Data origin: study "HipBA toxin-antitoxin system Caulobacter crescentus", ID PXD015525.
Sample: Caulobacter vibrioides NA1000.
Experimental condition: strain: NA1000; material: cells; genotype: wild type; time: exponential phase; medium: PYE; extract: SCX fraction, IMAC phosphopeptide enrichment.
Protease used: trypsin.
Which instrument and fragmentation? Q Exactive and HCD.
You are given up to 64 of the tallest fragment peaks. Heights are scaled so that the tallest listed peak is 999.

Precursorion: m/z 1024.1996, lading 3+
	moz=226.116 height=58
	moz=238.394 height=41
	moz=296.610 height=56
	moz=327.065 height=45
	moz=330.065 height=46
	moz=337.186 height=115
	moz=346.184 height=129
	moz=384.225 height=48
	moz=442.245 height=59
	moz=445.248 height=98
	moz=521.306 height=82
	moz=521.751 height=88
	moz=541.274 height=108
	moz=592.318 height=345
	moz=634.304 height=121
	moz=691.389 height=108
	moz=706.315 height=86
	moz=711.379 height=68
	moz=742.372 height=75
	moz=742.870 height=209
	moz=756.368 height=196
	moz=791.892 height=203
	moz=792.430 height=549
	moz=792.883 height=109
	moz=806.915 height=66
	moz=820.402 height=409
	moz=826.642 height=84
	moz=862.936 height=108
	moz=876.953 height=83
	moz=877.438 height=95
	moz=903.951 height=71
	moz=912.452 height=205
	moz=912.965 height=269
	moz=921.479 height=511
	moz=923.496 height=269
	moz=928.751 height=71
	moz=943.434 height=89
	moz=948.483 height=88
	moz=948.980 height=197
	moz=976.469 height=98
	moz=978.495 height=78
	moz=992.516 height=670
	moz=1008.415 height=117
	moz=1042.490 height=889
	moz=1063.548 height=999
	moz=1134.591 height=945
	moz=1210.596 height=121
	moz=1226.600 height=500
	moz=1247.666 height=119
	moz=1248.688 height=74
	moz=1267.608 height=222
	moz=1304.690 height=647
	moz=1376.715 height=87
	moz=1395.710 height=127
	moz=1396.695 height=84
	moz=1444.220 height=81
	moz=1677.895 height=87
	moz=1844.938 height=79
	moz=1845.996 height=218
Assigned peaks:
  346.184 y3 +NGR
  445.248 y4 +V
  592.318 y5 +F
  691.389 y6 +V
  792.430 y7 +T
  921.479 y8 +E
  992.516 y9 +A
  1063.548 y10 +A
  1134.591 y11 +A
  1247.666 y12 +L
  1304.690 y13 +G
  1844.938 y19
  521.306 b6
  1226.600 b13
  912.452 b20++
  1376.715 b15-H2O
  226.116 int(PAG)
  337.186 int(PPAA)
  541.274 int(PAGPFA)
Rank 1: ALPPAAPAHDGEVPAGPFAGLAAAETVFVNGR
Estimated probability: 0.90
Modifications: none; Theoretical neutral mass: 3069.5672 Da; Explained intensity: 53%; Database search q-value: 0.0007; Source protein: FeS assembly protein SufD (sufD, A0A0H3C7S9); Protein positions: 34-65; Taxon: Caulobacter vibrioides; Neutral mass: 3069.577 Da